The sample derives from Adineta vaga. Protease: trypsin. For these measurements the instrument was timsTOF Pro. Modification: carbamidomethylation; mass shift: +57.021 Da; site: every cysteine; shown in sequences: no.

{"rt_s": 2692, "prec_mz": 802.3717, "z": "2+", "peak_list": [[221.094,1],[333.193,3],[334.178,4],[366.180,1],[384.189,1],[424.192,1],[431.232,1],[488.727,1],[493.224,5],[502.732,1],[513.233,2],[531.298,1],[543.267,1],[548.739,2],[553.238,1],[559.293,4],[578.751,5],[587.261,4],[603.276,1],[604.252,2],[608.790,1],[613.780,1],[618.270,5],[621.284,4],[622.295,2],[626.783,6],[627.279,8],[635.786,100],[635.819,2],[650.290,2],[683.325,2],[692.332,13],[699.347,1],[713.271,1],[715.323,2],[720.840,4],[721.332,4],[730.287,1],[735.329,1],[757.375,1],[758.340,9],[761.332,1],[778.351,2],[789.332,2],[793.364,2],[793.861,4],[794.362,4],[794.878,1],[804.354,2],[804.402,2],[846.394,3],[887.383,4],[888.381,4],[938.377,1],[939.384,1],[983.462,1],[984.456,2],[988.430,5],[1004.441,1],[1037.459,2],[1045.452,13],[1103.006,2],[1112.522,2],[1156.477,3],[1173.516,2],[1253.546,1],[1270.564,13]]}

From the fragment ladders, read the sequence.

For precursor m/z 802.3717 and charge 2+: neutral mass 1602.729 Da.

Take water plus a proton (19.018) as the start and read the y series from the C-terminus:
y2 333.193: +314.175 = a gap consistent with K + W
y3 493.224: +160.031 = C(+57.02)
y4 621.284: +128.060 = Q
y5 758.340: +137.056 = H
y6 887.383: +129.043 = E
y7 988.430: +101.047 = T
y8 1045.452: +57.022 = G
y9 1173.516: +128.064 = Q
y10 1270.564: +97.048 = P
Intact peptide (MH+) less the final y ion: 333.17 = a gap, not read here

b ladder from the N-terminus, baseline proton = 1.007:
b2 221.094: +220.087 = a gap consistent with G + Y
b3 334.178: +113.084 = L/I
b4 431.232: +97.054 = P
b5 559.293: +128.061 = Q
b ion 846.394: +287.101 = a gap, not read here
b ion 983.462: +137.068 = H

What the steps support is [220.087 Da]LPQGTEHQC[314.175 Da]; they leave the rest open. Leu and Ile weigh the same, so both are written L.

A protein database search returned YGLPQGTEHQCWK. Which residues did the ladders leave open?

220.087: YG, 220.085 by calculation
314.175: WK, 314.174 by calculation
Peptide mass: 1602.725 Da (calculated).

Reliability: confident
Ions assigned:
b2+: 221.094
y2+: 333.193
b3+: 334.178
int. PQGT: 384.189
b4+: 431.232
y3+: 493.224
int. PQGTE: 513.233
a5+: 531.298
b5+: 559.293
y9-NH3++: 578.751
y9++: 587.261
y4-H2O+: 603.276
y4-NH3+: 604.252
y4+: 621.284
y10-H2O++: 626.783
b11-H2O++: 627.279
y10++: 635.786
int. PQGTEH: 650.290
y11-H2O++: 683.325
y11++: 692.332
b7-H2O+: 699.347
y12++: 720.840
y5+: 758.340
precursor-H2O++: 793.364
precursor-NH3++: 793.861
precursor-NH3++ 13C: 794.362
b8+: 846.394
y6+: 887.383
y6+ 13C: 888.381
b9+: 983.462
b9+ 13C: 984.456
y7+: 988.430
y8+: 1045.452
y9-NH3+: 1156.477
y9+: 1173.516
b11-H2O+: 1253.546
y10+: 1270.564